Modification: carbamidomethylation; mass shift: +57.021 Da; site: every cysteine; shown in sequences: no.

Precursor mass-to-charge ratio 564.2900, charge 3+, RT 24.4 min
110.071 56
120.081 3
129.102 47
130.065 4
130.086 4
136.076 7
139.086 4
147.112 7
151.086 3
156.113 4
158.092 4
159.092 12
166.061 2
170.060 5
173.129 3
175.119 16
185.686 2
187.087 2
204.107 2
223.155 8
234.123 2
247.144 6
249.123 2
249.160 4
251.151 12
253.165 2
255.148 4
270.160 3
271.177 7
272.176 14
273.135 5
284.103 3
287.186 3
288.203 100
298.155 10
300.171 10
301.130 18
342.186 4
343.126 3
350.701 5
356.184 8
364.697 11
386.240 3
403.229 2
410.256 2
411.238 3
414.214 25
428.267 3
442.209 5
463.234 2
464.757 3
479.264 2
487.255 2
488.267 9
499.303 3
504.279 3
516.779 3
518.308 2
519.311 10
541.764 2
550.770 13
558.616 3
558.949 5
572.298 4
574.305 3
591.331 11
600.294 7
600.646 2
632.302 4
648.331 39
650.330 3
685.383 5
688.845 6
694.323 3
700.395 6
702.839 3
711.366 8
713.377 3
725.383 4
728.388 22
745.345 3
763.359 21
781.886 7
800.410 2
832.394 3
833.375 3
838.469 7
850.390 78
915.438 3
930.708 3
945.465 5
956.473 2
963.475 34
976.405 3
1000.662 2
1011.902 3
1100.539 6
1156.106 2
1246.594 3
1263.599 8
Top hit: KWIYHLSDGSTDLR
Chance of being right: 99%
Theoretical neutral mass: 1689.8475 Da | Precursor error: +0.4 ppm | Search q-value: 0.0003 | Observed mass: 1689.848 Da
Fragment matches: imm H = 110.07 | imm Y = 136.08 | b2^2+ = 158.09 | imm W = 159.09 | y1 = 175.12 | int. HL-CO = 223.16 | int. HL = 251.15 | y2-NH3 = 271.18 | int. WI-CO = 272.18 | int. YH-CO = 273.14 | a2 = 287.19 | y2 = 288.20 | b2-NH3 = 298.16 | int. WI = 300.17 | int. YH = 301.13 | b5-NH3^2+ = 356.18 | b5^2+ = 364.70 | y3 = 403.23 | b3-H2O = 410.26 | b3-NH3 = 411.24 | int. IYH = 414.21 | b3 = 428.27 | int. WIY = 463.23 | b7^2+ = 464.76 | y4-NH3 = 487.26 | y4 = 504.28 | parent-NH3^3+ = 558.62 | parent-NH3^3+ 13C = 558.95 | b4-NH3 = 574.31 | b4 = 591.33 | int. WIYH = 600.29 | y11^2+ = 632.30 | y6 = 648.33 | y12^2+ = 688.85 | a5 = 700.40 | b5-NH3 = 711.37 | b5 = 728.39 | y7-H2O = 745.35 | y7 = 763.36 | y13^2+ = 781.89 | y8 = 850.39 | y9-H2O = 945.47 | y9 = 963.48 | y11 = 1263.60

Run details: Proteins were subjected to digestion with trypsin. Measured on Q Exactive.